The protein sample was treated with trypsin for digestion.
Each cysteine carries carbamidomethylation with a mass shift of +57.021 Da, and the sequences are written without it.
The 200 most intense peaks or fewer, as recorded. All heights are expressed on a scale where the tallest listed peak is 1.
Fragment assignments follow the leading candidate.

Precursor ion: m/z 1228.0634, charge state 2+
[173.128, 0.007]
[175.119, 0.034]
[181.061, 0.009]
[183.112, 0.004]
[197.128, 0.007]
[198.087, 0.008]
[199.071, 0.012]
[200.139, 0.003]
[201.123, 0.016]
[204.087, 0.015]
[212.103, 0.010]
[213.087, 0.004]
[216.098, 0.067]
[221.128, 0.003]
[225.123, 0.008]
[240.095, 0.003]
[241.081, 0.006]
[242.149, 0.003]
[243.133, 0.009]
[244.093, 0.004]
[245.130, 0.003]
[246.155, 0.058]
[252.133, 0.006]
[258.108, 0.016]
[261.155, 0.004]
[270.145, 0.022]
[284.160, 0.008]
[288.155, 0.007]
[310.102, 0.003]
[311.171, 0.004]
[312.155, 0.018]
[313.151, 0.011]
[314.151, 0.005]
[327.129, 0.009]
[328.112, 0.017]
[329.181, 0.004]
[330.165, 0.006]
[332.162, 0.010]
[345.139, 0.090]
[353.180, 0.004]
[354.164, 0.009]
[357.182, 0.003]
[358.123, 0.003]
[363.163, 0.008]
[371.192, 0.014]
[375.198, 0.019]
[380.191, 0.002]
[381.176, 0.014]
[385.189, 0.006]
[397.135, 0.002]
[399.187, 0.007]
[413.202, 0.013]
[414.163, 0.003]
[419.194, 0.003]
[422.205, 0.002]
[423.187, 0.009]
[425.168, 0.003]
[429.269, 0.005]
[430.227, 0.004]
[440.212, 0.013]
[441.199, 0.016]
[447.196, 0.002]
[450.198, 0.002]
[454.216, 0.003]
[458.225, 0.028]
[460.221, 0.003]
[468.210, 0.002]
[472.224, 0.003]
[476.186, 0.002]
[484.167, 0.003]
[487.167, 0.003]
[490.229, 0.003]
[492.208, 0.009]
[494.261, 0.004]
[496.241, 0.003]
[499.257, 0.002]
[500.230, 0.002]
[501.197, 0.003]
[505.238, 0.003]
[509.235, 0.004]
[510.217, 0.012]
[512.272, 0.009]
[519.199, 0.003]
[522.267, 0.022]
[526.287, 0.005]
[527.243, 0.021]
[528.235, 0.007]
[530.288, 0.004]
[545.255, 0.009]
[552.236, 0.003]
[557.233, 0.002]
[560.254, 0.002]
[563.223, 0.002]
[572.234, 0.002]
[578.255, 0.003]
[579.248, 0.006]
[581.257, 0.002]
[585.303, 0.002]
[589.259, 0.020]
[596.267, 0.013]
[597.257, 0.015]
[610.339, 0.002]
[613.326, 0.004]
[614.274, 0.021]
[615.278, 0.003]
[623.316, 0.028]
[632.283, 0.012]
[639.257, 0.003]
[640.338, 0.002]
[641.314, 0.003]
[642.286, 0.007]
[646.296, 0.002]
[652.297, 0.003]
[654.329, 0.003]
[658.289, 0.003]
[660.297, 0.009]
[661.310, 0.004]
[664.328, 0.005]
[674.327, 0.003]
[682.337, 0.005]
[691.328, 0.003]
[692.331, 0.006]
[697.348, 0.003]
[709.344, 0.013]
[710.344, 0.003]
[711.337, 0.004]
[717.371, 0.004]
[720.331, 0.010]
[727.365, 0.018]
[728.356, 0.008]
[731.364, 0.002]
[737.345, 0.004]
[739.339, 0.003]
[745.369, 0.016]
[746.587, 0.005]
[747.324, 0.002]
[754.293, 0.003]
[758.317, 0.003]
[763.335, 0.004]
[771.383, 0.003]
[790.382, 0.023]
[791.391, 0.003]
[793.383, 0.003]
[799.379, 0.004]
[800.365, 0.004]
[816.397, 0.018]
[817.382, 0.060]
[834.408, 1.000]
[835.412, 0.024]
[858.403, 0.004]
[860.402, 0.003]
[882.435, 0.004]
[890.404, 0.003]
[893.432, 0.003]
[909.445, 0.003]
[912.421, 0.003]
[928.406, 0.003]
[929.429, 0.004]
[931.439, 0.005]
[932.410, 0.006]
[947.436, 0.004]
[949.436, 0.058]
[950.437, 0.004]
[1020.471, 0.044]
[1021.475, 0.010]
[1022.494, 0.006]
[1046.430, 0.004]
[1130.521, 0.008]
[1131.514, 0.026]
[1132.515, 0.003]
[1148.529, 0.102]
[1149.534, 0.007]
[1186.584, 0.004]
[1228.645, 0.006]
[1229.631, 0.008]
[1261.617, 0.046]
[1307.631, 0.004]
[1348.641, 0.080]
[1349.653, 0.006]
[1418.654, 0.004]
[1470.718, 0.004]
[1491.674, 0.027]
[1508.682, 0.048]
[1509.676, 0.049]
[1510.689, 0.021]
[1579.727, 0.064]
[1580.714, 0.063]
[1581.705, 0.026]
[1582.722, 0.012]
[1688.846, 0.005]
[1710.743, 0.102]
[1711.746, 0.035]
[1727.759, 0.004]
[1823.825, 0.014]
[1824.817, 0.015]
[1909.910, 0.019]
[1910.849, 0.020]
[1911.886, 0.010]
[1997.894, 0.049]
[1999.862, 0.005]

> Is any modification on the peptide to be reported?
The answer is no.

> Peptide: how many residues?
It has 22 residues.

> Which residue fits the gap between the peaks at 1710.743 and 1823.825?
The separation is 113.082, consistent with leucine or isoleucine (L/I) at residue mass 113.084.

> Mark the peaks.
175.119 = y1+; 246.155 = y2+; 375.198 = y3+; 522.267 = y4+; 623.316 = y5+; 737.345 = y6+; 834.408 = y7+; 949.436 = y8+; 1020.471 = y9+; 1148.529 = y10+; 1261.617 = y11+; 1348.641 = y12+; 1508.682 = y13+; 1579.727 = y14+; 1710.743 = y15+; 1823.825 = y16+; 912.421 = y16++; 1910.849 = y17+; 1997.894 = y18+; 216.098 = b2+; 345.139 = b3+; 458.225 = b4+; 545.255 = b5+; 632.283 = b6+; 745.369 = b7+; 947.436 = b9+; 357.182 = y3-H2O+; 505.238 = y4-NH3+; 720.331 = y6-NH3+; 816.397 = y7-H2O+; 817.382 = y7-NH3+; 931.439 = y8-H2O+; 932.410 = y8-NH3+; 1130.521 = y10-H2O+; 1131.514 = y10-NH3+; 1491.674 = y13-NH3+; 198.087 = b2-H2O+; 199.071 = b2-NH3+; 327.129 = b3-H2O+; 328.112 = b3-NH3+; 440.212 = b4-H2O+; 441.199 = b4-NH3+; 527.243 = b5-H2O+; 528.235 = b5-NH3+; 614.274 = b6-H2O+; 727.365 = b7-H2O+; 728.356 = b7-NH3+; 858.403 = b8-H2O+; 929.429 = b9-H2O+; 430.227 = a4+; 717.371 = a7+; 173.128 = internal-LS-CO; 183.112 = internal-LS-H2O; 201.123 = internal-LS; 212.103 = internal-PN; 213.087 = internal-DP; 225.123 = internal-EL-H2O; 240.095 = internal-QE-H2O; 242.149 = internal-IQ; 243.133 = internal-EL; 245.130 = internal-LM; 258.108 = internal-QE; 270.145 = internal-LSS-H2O; 288.155 = internal-LSS; 311.171 = internal-SIQ-H2O; 312.155 = internal-ELS-H2O; 313.151 = internal-PNT; 314.151 = internal-SLM-H2O; 329.181 = internal-SIQ; 330.165 = internal-ELS; 332.162 = internal-SLM; 353.180 = internal-QEL-H2O; 363.163 = internal-NTF; 371.192 = internal-QEL; 419.194 = internal-SSLM; 460.221 = internal-PNTF; 492.208 = internal-NTFE; 589.259 = internal-PNTFE; 660.297 = internal-PNTFEA; 615.278 = b6-H2O+ isotope; 835.412 = y7+ isotope; 950.437 = y8+ isotope; 1021.475 = y9+ isotope; 1132.515 = y10-NH3+ isotope; 1149.534 = y10+ isotope; 1349.653 = y12+ isotope; 1509.676 = y13+ isotope; 1510.689 = y13+ 2nd isotope; 1711.746 = y15+ isotope; 1824.817 = y16+ isotope

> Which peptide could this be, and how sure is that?
SQELSSLMACSIQADPNTFEAR [99%]

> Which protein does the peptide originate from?
Family C2 unassigned peptidase (C02 family) (A0A3Q0KJ03), residues 303 to 324 (other genes whose proteins hold it: 1).

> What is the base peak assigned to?
mz=834.408; ion=y7+; description=the last 7 residues (PNTFEAR), charge 1+